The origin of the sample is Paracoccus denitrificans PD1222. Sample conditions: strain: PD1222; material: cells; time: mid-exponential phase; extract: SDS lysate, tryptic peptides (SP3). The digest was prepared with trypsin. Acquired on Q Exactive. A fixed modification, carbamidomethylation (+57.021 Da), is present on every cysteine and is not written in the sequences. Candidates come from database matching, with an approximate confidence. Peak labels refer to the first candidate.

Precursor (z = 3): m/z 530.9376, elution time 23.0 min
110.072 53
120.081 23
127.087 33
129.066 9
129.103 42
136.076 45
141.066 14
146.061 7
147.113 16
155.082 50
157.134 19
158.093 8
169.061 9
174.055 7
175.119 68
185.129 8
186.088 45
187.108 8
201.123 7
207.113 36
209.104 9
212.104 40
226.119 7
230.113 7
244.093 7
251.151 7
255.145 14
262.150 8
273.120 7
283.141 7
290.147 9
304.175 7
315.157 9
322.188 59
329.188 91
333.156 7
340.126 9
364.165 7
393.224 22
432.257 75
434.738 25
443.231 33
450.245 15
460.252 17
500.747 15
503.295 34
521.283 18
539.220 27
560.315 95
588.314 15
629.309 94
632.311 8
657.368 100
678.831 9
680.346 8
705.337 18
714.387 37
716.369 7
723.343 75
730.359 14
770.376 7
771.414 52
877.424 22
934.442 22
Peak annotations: 175.12 y1 +R, 262.15 y2 +S, 432.26 y4 +GL, 503.30 y5 +A, 560.32 y6 +G, 657.37 y7 +P, 329.19 y7^2, 714.39 y8 +G, 771.41 y9 +G, 434.74 y10^2 +P, 185.13 b2 +AL, 322.19 b3 +H, 393.22 b4 +A, 450.25 b5 +G, 521.28 b6 +A, 723.34 b8 +SD, 877.42 b10 +PG, 934.44 b11 +G, 158.09 y1-NH3, 304.18 b3-H2O, 705.34 b8-H2O, 157.13 a2, 127.09 internal PG-CO, 129.07 internal AG, 155.08 internal PG, 186.09 internal GAG, 201.12 internal LS, 209.10 internal HA, 212.10 internal PGG, 226.12 internal PGA, 251.15 internal LH, 283.14 internal GPGA, 110.07 imm. H
Likeliest peptide: ALHAGASDPGGPGAGLSR
Est. probability: 99%
Not ruled out: none in contention
Modified residues: none; Error: -0.0 ppm; Share of listed intensity explained: 68%; Cleavages seen: 14 of 17; Source protein: DNA-directed DNA polymerase (Pden_2767, A1B5Q7); Position in protein: 259-276; Organism: Paracoccus denitrificans; Measured neutral mass: 1589.791 Da; Residues whose order the peaks leave open: A1-L2, S7-D8, G15-L16